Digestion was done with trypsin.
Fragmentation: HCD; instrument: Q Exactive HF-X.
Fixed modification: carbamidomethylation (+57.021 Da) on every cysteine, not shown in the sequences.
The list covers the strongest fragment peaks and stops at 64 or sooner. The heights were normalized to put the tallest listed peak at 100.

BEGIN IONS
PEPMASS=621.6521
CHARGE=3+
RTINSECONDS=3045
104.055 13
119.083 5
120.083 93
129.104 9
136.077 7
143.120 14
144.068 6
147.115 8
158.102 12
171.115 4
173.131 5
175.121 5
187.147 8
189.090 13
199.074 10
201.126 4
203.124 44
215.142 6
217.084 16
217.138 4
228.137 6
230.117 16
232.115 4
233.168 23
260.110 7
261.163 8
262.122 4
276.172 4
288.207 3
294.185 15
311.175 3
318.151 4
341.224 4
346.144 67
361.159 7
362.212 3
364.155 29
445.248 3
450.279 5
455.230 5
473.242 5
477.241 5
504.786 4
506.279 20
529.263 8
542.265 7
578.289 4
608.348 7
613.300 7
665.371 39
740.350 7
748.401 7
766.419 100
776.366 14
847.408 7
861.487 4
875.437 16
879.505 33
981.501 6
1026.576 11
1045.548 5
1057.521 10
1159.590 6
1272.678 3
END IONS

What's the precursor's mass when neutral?
M = (m/z − 1.00728) × 3 = 1861.934 Da.

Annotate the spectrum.
y1 (147.115) | y4 (542.265) | y5 (613.300) | y6 (776.366) | y7 (875.437) | y9 (1045.548) | y10 (1159.590) | y11 (1272.678) | y1-H2O (129.104) | a2 (203.124) | imm(M) (104.055) | imm(Y) (136.077)

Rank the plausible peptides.
- MVTQMLNGIVYAHEEK [0.99]
Likely interfering peptide: DTFITGGTGVFK (2+), giving b2 (217.084) | y2 (294.185) | b3 (364.155) | y4 (450.279) | b4 (477.241) | b5 (578.289) | y6 (608.348) | y7 (665.371) | y8 (766.419) | y9 (879.505) | y10 (1026.576)